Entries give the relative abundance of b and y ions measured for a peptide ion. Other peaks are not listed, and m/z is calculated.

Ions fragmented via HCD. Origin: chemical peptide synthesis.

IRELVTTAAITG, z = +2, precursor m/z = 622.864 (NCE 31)
177.087: 47 = y2 / 290.171: 4 = y3 / 356.721: 2 = b6^2 /
407.245: 5 = b7^2 / 442.764: 22 = b8^2 / 478.282: 16 = b9^2 /
512.319: 2 = b4 / 585.348: 23 = b11^2 / 611.388: 7 = b5 /
712.435: 5 = b6 / 813.483: 7 = b7 / 884.520: 26 = b8 /
955.557: 100 = b9 / 1068.641: 36 = b10

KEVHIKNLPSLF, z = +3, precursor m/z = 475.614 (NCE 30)
166.086: 100 = y1 / 258.145: 1 = b2 / 279.170: 12 = y2 /
357.213: 5 = b3 / 425.251: 1 = b7^2 / 463.255: 2 = y4 /
481.793: 11 = b8^2 / 494.272: 8 = b4 / 530.319: 3 = b9^2 /
573.835: 37 = b10^2 / 607.356: 13 = b5 / 630.377: 16 = b11^2 /
962.578: 4 = b8

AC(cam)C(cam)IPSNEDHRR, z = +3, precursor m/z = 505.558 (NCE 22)
232.075: 19 = b2 / 234.643: 2 = y3^2 / 392.106: 7 = b3 /
468.279: 1 = y3 / 505.190: 2 = b4 / 505.742: 75 = y8^2 /
562.284: 17 = y9^2 / 642.299: 100 = y10^2 / 722.314: 2 = y11^2

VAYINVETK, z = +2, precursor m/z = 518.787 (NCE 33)
147.113: 28 = y1 / 171.113: 44 = b2 / 248.160: 25 = y2 /
334.176: 16 = b3 / 377.203: 15 = y3 / 433.735: 4 = y7^2 /
476.271: 21 = y4 / 561.303: 5 = b5 / 590.314: 84 = y5 /
703.398: 61 = y6 / 866.462: 100 = y7 / 937.499: 55 = y8

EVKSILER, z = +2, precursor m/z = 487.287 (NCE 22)
175.119: 17 = y1 / 229.118: 12 = b2 / 304.162: 8 = y2 /
357.213: 5 = b3 / 373.232: 90 = y6^2 / 417.246: 28 = y3 /
422.766: 83 = y7^2 / 444.245: 5 = b4 / 530.330: 28 = y4 /
557.329: 3 = b5 / 617.362: 100 = y5 / 745.457: 49 = y6 /
799.456: 4 = b7

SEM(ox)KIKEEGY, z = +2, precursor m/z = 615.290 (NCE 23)
182.081: 11 = y1 / 217.082: 14 = b2 / 239.103: 20 = y2 /
364.117: 13 = b3 / 368.145: 8 = y3 / 431.721: 2 = b7^2 /
492.212: 12 = b4 / 496.242: 50 = b8^2 / 497.188: 10 = y4 /
507.252: 100 = y8^2 / 524.753: 49 = b9^2 / 571.774: 8 = y9^2 /
605.296: 35 = b5 / 625.283: 42 = y5 / 733.391: 13 = b6 /
738.367: 24 = y6 / 862.434: 13 = b7 / 866.462: 23 = y7 /
991.477: 14 = b8 / 1013.497: 14 = y8 / 1048.498: 4 = b9

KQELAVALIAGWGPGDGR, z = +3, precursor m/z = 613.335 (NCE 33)
175.119: 9 = y1 / 232.140: 51 = y2 / 251.124: 12 = y5^2 /
257.161: 2 = b2 / 335.200: 4 = b6^2 / 347.167: 2 = y3 /
370.719: 19 = b7^2 / 372.675: 5 = y7^2 / 404.189: 5 = y4 /
427.261: 14 = b8^2 / 483.803: 6 = b9^2 / 499.287: 5 = b4 /
501.242: 55 = y5 / 558.263: 100 = y6 / 570.325: 13 = b5 /
669.393: 25 = b6 / 740.430: 76 = b7 / 744.342: 31 = y7 /
801.364: 96 = y8 / 853.514: 99 = b8 / 872.401: 65 = y9 /
966.598: 12 = b9 / 985.485: 12 = y10 / 1037.635: 5 = b10 /
1094.657: 13 = b11 / 1098.569: 2 = y11

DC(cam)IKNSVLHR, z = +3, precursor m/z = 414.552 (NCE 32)
156.593: 6 = y2^2 / 175.119: 37 = y1 / 213.135: 9 = y3^2 /
262.669: 2 = y4^2 / 276.065: 27 = b2 / 312.178: 42 = y2 /
359.663: 2 = b6^2 / 363.206: 2 = y6^2 / 389.149: 6 = b3 /
425.262: 100 = y3 / 427.254: 12 = y7^2 / 483.796: 5 = y8^2 /
517.244: 2 = b4 / 524.330: 10 = y4 / 563.811: 2 = y9^2 /
611.362: 12 = y5 / 631.287: 6 = b5 / 718.319: 18 = b6 /
725.405: 24 = y6 / 817.387: 1 = b7 / 853.500: 3 = y7

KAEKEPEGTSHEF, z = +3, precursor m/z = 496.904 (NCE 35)
166.086: 55 = y1 / 200.139: 11 = b2 / 293.663: 13 = b5^2 /
295.129: 11 = y2 / 329.182: 42 = b3 / 342.190: 16 = b6^2 /
406.711: 24 = b7^2 / 432.188: 34 = y3 / 435.222: 3 = b8^2 /
452.196: 100 = y8^2 / 457.277: 18 = b4 / 485.746: 3 = b9^2 /
519.220: 26 = y4 / 529.262: 11 = b10^2 / 580.765: 29 = y10^2 /
586.320: 24 = b5 / 597.791: 45 = b11^2 / 620.267: 13 = y5 /
645.286: 11 = y11^2 / 662.312: 11 = b12^2 / 677.289: 79 = y6 /
680.804: 45 = y12^2 / 806.332: 26 = y7 / 903.384: 68 = y8 /
1032.427: 8 = y9 / 1057.516: 8 = b10

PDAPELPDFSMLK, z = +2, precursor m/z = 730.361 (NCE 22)
147.113: 4 = y1 / 213.087: 30 = b2 / 260.197: 4 = y2 /
284.124: 100 = b3 / 381.177: 4 = b4 / 391.237: 2 = y3 /
478.269: 3 = y4 / 510.219: 12 = b5 / 588.802: 38 = y10^2 /
623.304: 44 = b6 / 624.321: 55 = y11^2 / 625.338: 11 = y5 /
740.365: 1 = y6 / 835.383: 7 = b8 / 837.417: 74 = y7 /
950.502: 15 = y8 / 1069.484: 2 = b10 / 1079.544: 10 = y9 /
1176.597: 95 = y10 / 1200.524: 3 = b11 / 1247.634: 20 = y11 /
1313.608: 3 = b12 / 1362.661: 7 = y12